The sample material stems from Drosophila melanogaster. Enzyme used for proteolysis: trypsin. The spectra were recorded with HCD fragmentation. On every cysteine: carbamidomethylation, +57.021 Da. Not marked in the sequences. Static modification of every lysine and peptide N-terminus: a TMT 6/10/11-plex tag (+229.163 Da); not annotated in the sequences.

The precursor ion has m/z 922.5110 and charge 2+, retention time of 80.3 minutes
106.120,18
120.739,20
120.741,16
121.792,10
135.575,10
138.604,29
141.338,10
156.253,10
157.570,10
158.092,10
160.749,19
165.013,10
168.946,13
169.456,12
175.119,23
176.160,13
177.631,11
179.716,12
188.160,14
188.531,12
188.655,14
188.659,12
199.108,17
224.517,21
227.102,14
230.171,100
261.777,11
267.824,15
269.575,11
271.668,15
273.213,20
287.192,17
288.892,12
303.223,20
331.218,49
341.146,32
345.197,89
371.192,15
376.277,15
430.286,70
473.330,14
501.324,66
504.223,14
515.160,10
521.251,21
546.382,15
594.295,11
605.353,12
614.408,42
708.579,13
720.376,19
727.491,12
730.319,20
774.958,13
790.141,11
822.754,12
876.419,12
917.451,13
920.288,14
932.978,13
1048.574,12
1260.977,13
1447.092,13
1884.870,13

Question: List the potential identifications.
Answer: TVAIIAEGIPENMTR (prob. 99%)

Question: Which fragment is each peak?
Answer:
175.119 y1
521.251 y4
917.451 y8
331.218 b1
430.286 b2
501.324 b3
614.408 b4
727.491 b5
158.092 y1-NH3
504.223 y4-NH3
730.319 y6-NH3
303.223 a1
473.330 a3
341.146 PEN internal
371.192 IAEG internal
230.171 cleaved tag